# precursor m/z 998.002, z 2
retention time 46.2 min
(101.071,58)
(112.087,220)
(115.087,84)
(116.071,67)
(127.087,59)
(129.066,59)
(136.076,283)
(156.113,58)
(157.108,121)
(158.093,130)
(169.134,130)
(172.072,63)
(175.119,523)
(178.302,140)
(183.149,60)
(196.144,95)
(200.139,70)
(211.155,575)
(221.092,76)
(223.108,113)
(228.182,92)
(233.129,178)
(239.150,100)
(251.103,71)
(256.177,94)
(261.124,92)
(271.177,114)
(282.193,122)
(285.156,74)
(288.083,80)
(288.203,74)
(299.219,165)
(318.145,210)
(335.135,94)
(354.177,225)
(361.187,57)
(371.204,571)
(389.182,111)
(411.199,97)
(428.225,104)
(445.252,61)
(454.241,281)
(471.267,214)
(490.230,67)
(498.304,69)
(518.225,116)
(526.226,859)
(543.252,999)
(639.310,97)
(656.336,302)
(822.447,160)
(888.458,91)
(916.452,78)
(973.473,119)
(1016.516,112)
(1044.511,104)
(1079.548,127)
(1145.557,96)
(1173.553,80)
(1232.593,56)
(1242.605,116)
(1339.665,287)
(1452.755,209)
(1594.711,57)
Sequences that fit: {"RVDGDLPYGAESYGNILR": 0.99}
Modifications: none
Formula: C87H135N25O29
Monoisotopic mass: 1993.9858 Da
Source protein: Basement membrane-specific heparan sulfate proteoglycan core protein (O3P69_003490, A0AAW0UMJ9)
Location: 1892-1909
Species: Scylla paramamosain
Observed mass: 1993.989 Da
Explained peaks: 101.071 = internal GA-28, 112.087 = immonium R-17, 129.066 = internal GA, 136.076 = immonium Y, 157.108 = y1-18, 158.093 = y1-17, 172.072 = internal GN, 175.119 = y1, 221.092 = internal YG, 223.108 = internal SY-28, 228.182 = a2, 233.129 = internal PY-28, 239.150 = b2-17, 251.103 = internal SY, 256.177 = b2, 261.124 = internal PY, 271.177 = y2-17, 285.156 = internal GNI, 288.083 = internal DGD, 288.203 = y2, 318.145 = internal PYG, 335.135 = internal YGN, 354.177 = b3-17, 371.204 = b3, 389.182 = internal PYGA, 411.199 = b4-17, 428.225 = b4, 498.304 = y4-17, 518.225 = internal PYGAE, 526.226 = b5-17, 543.252 = b5, 639.310 = b6-17, 656.336 = b6, 822.447 = y7, 888.458 = a8, 916.452 = b8, 973.473 = b9, 1016.516 = a10, 1044.511 = b10, 1079.548 = y10, 1145.557 = a11, 1173.553 = b11, 1242.605 = y11, 1339.665 = y12, 1452.755 = y13, 1594.711 = b15

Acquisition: Species sampled: Scylla paramamosain. Digestion enzyme: trypsin. Recorded with HCD fragmentation (instrument: Orbitrap Fusion Lumos).